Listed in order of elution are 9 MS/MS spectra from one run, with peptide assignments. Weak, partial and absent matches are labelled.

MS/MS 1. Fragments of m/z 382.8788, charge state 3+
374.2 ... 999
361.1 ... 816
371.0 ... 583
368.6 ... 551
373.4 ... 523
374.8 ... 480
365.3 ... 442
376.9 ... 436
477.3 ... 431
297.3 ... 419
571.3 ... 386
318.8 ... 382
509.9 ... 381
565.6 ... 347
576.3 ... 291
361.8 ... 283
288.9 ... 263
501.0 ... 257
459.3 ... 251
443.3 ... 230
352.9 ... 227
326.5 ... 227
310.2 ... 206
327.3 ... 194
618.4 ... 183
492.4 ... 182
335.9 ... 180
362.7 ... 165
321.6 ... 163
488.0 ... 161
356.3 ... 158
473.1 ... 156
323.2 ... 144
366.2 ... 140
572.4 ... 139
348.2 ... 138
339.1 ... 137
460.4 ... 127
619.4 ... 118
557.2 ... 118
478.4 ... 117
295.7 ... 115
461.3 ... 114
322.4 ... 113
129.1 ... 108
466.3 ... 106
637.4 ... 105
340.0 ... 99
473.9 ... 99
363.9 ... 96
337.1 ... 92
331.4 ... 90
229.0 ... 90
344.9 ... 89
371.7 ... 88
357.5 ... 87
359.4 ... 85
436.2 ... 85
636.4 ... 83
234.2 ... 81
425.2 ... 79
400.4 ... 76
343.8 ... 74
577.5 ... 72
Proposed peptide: [Carbamyl]-GRVSKVENSK (weak, 50%)
Measured neutral mass: 1145.615 Da
Identified fragments:
- 234.2: y2
- 348.2: y3
- 477.3: y4
- 576.3: y5
- 288.9: y5^2
- 352.9: y6^2
- 356.3: b3
- 443.3: b4
- 571.3: b5
- 335.9: b6^2
- 400.4: b7^2
- 501.0: b9^2
- 425.2: b4-H2O
- 129.1: b2^2 or y1-H2O
- 376.9: p-H2O^3
- 478.4: y4 iso1
- 572.4: b5 iso1
- 577.5: y5 iso1

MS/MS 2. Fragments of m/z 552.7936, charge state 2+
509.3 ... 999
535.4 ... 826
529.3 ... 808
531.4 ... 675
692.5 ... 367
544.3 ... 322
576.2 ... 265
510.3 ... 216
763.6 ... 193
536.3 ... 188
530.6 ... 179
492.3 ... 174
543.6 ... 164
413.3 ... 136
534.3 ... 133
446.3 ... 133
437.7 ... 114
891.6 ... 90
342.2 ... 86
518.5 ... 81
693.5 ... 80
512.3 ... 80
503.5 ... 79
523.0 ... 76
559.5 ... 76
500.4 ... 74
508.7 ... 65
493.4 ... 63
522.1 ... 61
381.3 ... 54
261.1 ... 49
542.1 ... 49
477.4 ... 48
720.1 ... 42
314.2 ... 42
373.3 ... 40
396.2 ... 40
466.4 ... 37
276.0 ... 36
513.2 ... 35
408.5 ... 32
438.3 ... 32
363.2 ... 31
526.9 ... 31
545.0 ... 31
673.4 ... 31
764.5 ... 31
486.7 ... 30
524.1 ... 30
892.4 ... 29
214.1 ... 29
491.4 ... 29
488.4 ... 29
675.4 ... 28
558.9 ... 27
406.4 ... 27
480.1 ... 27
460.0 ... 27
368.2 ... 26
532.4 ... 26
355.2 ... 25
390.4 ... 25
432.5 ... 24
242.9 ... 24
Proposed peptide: VNQAYPNK[Carbamyl]K (moderate, 70%); or VNQAYPNKK[Carbamyl] (very weak, 15%)
Measured neutral mass: 1103.573 Da
Identified fragments for the first candidate:
- 529.3: y4
- 692.5: y5
- 763.6: y6
- 891.6: y7
- 446.3: y7^2
- 214.1: b2
- 342.2: b3
- 413.3: b4
- 576.2: b5
- 673.4: b6
- 675.4: y5-NH3
- 396.2: b4-NH3
- 314.2: a3
- 543.6: p-H2O^2
- 693.5: y5 iso1
- 764.5: y6 iso1
- 892.4: y7 iso1

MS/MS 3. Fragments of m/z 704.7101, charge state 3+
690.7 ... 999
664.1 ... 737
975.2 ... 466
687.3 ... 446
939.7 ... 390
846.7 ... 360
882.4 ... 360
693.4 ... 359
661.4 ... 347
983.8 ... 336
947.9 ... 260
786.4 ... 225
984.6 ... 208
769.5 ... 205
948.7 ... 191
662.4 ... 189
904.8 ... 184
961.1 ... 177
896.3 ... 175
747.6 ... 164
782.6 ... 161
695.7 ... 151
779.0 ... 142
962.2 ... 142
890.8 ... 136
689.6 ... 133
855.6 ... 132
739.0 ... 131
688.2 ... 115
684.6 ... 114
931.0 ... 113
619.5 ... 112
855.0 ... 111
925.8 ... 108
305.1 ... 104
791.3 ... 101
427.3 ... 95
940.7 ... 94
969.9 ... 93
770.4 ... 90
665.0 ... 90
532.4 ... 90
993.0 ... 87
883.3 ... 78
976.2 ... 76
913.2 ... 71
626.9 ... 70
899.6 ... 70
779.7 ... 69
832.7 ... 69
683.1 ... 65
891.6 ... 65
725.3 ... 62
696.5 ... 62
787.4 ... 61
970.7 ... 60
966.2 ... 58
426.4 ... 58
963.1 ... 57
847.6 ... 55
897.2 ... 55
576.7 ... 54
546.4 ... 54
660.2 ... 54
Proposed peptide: [Carbamyl]-RLNETELPRNQVSQVSAK (moderate, 75%)
Measured neutral mass: 2111.108 Da
Identified fragments:
- 305.1: y3
- 532.4: y5
- 619.5: y6
- 846.7: y8
- 664.1: y12^2
- 779.0: y14^2
- 427.3: b3
- 786.4: b6
- 899.6: b7
- 576.7: b9^2
- 747.6: b12^2
- 791.3: b13^2
- 855.0: b14^2
- 904.8: b15^2
- 983.8: b17^2
- 882.4: b7-NH3
- 787.4: b6 iso1
- 847.6: y8 iso1
- 883.3: b7-NH3 iso1

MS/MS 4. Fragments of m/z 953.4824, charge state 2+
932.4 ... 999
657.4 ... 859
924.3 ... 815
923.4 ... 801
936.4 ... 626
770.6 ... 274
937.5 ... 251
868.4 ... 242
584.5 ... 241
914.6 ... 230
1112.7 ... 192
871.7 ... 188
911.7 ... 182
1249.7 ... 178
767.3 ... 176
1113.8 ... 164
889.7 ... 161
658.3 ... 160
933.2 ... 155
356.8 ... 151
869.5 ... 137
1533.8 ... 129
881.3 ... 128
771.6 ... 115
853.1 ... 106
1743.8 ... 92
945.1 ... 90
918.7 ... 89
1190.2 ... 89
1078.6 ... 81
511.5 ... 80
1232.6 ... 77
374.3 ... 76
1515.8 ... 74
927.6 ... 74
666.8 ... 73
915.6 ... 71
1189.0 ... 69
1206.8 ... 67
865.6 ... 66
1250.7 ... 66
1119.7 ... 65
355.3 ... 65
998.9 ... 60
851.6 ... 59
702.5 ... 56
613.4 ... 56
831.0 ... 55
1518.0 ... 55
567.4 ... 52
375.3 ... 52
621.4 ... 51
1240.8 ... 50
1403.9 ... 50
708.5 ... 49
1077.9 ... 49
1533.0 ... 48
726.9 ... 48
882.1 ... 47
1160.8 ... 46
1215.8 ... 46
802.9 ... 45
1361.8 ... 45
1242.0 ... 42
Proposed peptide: [Carbamyl]-QSDEYKNEVLPADVKK (moderate, 75%)
Measured neutral mass: 1904.950 Da
Identified fragments:
- 374.3: y3
- 657.4: y6
- 770.6: y7
- 869.5: y8
- 1112.7: y10
- 1240.8: y11
- 1403.9: y12
- 702.5: y12^2
- 1533.0: y13
- 868.4: y15^2
- 1249.7: b10
- 851.6: y8-H2O
- 1232.6: b10-NH3
- 767.3: y13^2 or b13^2
- 658.3: y6 iso1
- 771.6: y7 iso1
- 1113.8: y10 iso1
- 1250.7: b10 iso1

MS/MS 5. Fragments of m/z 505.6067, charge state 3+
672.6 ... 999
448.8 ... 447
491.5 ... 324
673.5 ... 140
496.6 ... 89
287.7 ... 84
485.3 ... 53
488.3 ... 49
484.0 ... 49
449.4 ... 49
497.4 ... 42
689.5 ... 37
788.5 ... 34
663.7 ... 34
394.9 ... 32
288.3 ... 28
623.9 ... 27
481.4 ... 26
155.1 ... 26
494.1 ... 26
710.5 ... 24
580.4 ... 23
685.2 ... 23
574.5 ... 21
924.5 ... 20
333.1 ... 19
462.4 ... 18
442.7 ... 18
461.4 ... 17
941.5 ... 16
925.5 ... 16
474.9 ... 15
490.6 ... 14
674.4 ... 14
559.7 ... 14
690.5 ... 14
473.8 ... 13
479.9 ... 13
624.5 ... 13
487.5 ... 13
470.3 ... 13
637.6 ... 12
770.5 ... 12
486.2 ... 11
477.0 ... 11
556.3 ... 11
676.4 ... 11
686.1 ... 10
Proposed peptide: [Carbamyl]-KPEDTIVDIKGEK (moderate, 75%); or K[Carbamyl]PEDTIVDIKGEK (very weak, 15%)
Measured neutral mass: 1513.798 Da
Identified fragments for the first candidate:
- 574.5: y5
- 287.7: y5^2
- 689.5: y6
- 788.5: y7
- 394.9: y7^2
- 623.9: y11^2
- 672.6: y12^2
- 448.8: y12^3
- 685.2: b12^2
- 663.7: y12-H2O^2
- 710.5: b6-NH3
- 924.5: b8-NH3
- 485.3: a4
- 690.5: y6 iso1

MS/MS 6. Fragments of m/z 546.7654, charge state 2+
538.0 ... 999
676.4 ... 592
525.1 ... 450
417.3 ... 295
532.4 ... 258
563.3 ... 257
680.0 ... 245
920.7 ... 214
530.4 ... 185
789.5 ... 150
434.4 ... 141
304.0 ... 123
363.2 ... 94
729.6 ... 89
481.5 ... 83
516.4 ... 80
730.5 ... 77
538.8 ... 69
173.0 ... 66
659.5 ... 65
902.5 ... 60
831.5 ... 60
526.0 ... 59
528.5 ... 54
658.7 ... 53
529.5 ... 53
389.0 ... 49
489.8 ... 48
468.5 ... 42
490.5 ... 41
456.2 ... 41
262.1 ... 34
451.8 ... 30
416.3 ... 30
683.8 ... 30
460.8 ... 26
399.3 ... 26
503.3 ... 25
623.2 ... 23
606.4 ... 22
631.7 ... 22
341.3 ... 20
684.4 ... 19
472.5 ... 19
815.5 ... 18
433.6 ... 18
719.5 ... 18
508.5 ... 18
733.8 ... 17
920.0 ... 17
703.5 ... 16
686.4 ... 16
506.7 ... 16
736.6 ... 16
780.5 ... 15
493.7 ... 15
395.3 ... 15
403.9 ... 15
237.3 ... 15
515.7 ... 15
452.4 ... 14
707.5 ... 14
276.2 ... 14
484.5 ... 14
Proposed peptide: [Carbamyl]-EMILEATDK (strong, 90%)
Mass error: -0.6 ppm | Explained intensity: 58% | Measured neutral mass: 1091.516 Da
Identified fragments:
- 262.1: y2
- 363.2: y3
- 434.4: y4
- 563.3: y5
- 676.4: y6
- 789.5: y7
- 920.7: y8
- 173.0: b1
- 304.0: b2
- 417.3: b3
- 530.4: b4
- 831.5: b7
- 416.3: y4-H2O
- 902.5: y8-H2O
- 399.3: b3-H2O
- 538.0: p-H2O^2

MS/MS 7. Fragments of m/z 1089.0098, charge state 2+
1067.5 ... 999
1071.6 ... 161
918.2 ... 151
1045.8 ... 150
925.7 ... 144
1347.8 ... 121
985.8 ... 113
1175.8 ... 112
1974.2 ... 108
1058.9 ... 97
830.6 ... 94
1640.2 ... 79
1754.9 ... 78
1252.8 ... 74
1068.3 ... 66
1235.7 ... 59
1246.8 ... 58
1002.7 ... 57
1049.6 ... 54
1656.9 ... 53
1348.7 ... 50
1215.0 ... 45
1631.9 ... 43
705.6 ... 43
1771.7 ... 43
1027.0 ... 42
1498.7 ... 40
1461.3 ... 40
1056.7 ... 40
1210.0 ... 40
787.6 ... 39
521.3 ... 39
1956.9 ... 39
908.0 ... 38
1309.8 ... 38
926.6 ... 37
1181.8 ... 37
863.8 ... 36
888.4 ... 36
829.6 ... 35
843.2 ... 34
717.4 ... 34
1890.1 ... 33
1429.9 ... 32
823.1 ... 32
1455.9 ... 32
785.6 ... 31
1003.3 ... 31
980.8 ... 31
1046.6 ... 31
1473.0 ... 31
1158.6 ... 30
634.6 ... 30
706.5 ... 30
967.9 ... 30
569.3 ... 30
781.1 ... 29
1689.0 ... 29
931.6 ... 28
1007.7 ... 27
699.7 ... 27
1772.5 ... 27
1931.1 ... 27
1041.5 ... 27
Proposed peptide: [Carbamyl]-ALDRSMITASYGYALDSDGK (moderate, 80%)
Measured neutral mass: 2176.005 Da
Identified fragments:
- 521.3: y5
- 634.6: y6
- 705.6: y7
- 925.7: y9
- 1175.8: y11
- 1246.8: y12
- 1347.8: y13
- 918.2: y17^2
- 717.4: b6
- 830.6: b7
- 931.6: b8
- 1002.7: b9
- 1252.8: b11
- 1309.8: b12
- 1473.0: b13
- 1656.9: b15
- 1974.2: b18
- 1158.6: y11-NH3
- 985.8: b9-NH3
- 1235.7: b11-NH3
- 1455.9: b13-NH3
- 1754.9: b16-NH3
- 1071.6: y10-NH3 or b10-H2O
- 926.6: y9 iso1
- 1348.7: y13 iso1

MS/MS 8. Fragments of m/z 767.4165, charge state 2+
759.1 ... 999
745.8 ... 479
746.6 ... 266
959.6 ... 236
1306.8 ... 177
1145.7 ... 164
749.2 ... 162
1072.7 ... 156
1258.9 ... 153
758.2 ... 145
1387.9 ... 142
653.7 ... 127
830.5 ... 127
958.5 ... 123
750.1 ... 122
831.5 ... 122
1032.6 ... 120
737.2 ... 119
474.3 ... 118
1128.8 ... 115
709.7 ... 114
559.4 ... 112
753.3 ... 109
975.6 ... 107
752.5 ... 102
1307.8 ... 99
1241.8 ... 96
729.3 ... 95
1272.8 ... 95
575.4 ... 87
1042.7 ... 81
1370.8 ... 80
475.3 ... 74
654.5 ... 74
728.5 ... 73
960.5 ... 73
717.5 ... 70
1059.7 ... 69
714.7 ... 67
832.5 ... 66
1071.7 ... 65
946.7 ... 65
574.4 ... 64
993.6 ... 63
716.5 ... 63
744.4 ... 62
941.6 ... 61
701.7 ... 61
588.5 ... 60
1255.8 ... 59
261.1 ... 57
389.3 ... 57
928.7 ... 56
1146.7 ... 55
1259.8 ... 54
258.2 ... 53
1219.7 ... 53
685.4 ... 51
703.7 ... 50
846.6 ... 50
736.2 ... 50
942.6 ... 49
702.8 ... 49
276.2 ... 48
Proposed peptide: [Carbamyl]-VIERFSAEGIIEK (strong, 85%)
Mass error: -0.9 ppm | Explained intensity: 21% | Measured neutral mass: 1532.818 Da
Identified fragments:
- 276.2: y2
- 389.3: y3
- 559.4: y5
- 993.6: y9
- 575.4: y10^2
- 975.6: b8
- 1032.6: b9
- 1145.7: b10
- 1258.9: b11
- 1387.9: b12
- 258.2: y2-H2O
- 958.5: b8-NH3
- 1241.8: b11-NH3
- 1370.8: b12-NH3
- 1146.7: b10 iso1
- 1259.8: b11 iso1

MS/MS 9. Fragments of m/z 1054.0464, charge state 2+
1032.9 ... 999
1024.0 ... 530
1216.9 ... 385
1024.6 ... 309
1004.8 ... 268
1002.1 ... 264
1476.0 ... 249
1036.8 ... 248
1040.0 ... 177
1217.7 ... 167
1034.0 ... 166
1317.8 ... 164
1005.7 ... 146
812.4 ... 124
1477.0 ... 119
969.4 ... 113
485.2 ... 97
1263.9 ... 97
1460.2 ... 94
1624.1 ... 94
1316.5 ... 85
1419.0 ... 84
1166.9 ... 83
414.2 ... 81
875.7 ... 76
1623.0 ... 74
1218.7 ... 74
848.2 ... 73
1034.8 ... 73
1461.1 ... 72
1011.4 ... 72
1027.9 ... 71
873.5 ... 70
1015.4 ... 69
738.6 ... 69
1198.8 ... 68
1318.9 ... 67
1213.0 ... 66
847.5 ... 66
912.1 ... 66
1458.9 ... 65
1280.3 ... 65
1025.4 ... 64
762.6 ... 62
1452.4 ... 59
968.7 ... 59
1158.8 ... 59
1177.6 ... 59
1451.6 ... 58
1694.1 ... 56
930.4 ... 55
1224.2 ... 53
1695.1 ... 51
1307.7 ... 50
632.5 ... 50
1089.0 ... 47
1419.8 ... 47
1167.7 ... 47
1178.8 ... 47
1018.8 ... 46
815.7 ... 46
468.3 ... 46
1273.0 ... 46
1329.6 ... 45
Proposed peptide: [Carbamyl]-QIEAFGTTPDELRQLFAK (strong, 90%)
Mass error: +1.7 ppm | Explained intensity: 37% | Measured neutral mass: 2106.078 Da
Identified fragments:
- 875.7: y7
- 1004.8: y8
- 1216.9: y10
- 1317.8: y11
- 1419.0: y12
- 1476.0: y13
- 738.6: y13^2
- 1623.0: y14
- 812.4: y14^2
- 1694.1: y15
- 847.5: y15^2
- 912.1: y16^2
- 968.7: y17^2
- 414.2: b3
- 485.2: b4
- 632.5: b5
- 1198.8: y10-H2O
- 1458.9: y13-NH3
- 468.3: b4-NH3
- 873.5: b8-H2O
- 1005.7: y8 iso1
- 1217.7: y10 iso1
- 1318.9: y11 iso1
- 1419.8: y12 iso1
- 1477.0: y13 iso1
- 1695.1: y15 iso1

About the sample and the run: Sample species: Bacillus subtilis subsp. subtilis str. 168. Sample conditions: strain: 168 trp+; material: cells; extract: Lys-C digest; method: LTQ Orbitrap Elite, CID. The fragmentation method was CID. Fragment tolerance: 0.5 m/z.